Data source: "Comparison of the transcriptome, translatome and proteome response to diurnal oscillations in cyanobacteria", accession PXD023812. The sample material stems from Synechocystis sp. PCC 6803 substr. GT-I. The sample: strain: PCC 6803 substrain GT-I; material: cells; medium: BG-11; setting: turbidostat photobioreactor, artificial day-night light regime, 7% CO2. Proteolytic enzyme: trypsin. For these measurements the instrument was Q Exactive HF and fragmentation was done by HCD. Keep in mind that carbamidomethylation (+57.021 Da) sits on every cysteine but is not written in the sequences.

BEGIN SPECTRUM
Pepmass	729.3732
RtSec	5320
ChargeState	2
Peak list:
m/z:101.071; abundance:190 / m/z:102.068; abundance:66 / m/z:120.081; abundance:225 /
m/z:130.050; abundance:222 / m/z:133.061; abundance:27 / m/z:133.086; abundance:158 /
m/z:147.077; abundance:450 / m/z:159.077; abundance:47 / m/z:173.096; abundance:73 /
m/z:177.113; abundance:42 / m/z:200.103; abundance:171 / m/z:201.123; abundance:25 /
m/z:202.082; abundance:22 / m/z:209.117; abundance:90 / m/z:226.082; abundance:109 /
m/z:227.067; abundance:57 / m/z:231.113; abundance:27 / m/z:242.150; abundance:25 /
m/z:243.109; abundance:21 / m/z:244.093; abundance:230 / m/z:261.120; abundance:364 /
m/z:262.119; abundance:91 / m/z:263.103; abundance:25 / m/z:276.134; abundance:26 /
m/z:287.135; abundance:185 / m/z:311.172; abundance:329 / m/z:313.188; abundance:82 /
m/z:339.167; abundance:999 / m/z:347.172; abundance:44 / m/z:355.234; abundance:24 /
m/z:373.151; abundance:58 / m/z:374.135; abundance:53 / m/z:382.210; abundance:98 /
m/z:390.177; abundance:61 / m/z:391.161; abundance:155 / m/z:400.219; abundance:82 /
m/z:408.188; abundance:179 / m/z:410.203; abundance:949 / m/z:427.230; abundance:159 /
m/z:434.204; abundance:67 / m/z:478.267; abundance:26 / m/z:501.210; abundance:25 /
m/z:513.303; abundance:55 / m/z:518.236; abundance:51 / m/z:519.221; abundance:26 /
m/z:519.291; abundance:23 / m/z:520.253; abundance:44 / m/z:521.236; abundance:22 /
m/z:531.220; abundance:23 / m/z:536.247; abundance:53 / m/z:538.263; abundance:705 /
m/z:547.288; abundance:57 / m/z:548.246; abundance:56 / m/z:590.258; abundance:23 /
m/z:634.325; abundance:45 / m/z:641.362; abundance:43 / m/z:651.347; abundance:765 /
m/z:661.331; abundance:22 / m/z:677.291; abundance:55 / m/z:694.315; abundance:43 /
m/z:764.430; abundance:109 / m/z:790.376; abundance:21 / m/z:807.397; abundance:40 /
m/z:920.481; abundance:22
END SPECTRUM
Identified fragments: 147.077 is y1, 261.120 is y2, 408.188 is y3, 536.247 is y4, 694.315 is y6, 807.397 is y7, 920.481 is y8, 226.082 is b2, 339.167 is b3, 410.203 is b4, 538.263 is b5, 651.347 is b6, 764.430 is b7, 130.050 is y1-NH3, 243.109 is y2-H2O, 244.093 is y2-NH3, 390.177 is y3-H2O, 391.161 is y3-NH3, 518.236 is y4-H2O, 519.221 is y4-NH3, 590.258 is y5-NH3, 677.291 is y6-NH3, 790.376 is y7-NH3, 520.253 is b5-H2O, 521.236 is b5-NH3, 634.325 is b6-NH3, 311.172 is a3, 382.210 is a4, 159.077 is SA internal, 200.103 is AQ internal, 201.123 is LS internal, 242.150 is QL internal, 262.119 is FN internal, 276.134 is QF internal, 287.135 is SAQ internal, 313.188 is LAQ internal, 347.172 is AQF internal, 355.234 is QLL internal, 400.219 is LSAQ internal, 427.230 is NLAQ internal, 434.204 is SAQF internal, 101.071 is immonium Q, 120.081 is immonium F
Putative peptide: [Gln->pyro-Glu]-QNLAQLLSAQFNQ, probability 99%
Elemental formula: C64H100N18O21
Explained intensity: 88%
Cleavages seen: 10 of 12
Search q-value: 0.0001
Source protein: Slr1076 protein (slr1076, P72911)
Protein's organism: Synechocystis sp.
Neutral mass: 1456.732 Da